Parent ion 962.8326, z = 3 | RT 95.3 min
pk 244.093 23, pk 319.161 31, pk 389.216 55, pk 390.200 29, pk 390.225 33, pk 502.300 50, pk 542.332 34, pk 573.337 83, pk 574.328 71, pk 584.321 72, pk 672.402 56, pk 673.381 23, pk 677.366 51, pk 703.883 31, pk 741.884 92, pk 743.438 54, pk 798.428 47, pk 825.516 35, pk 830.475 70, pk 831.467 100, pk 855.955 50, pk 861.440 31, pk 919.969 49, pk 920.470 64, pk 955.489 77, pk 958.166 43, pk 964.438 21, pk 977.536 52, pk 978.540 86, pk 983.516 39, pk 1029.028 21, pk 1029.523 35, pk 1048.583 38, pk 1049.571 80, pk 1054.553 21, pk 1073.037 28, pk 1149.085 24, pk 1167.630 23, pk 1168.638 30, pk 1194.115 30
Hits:
  LANVNKDDIALWEINEAFSAVALANGK | high
Modifications: none
Elemental formula: C129H204N34O41
Precursor mass error: -5.7 ppm
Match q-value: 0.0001
Neutral mass: 2885.476 Da
Interpreted peaks:
244.09 → NE internal
389.22 → y4
502.30 → y5
573.34 → y6
584.32 → b11++
672.40 → y7
677.37 → b12++
741.88 → b13++
743.44 → y8
798.43 → b14++
830.48 → y9
919.97 → b16++
920.47 → b16++ isotope
955.49 → b17++
977.54 → y10
983.52 → b9
1029.03 → b18++
1029.52 → b18++ isotope
1048.58 → y11
1054.55 → b10
1149.09 → b21-NH3++
1167.63 → b11
1168.64 → b11 isotope

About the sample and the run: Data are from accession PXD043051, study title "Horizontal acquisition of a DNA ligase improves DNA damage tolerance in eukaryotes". The material is from Adineta vaga. Protein digestion was performed with trypsin. The mass spectrometer used for acquisition was timsTOF Pro.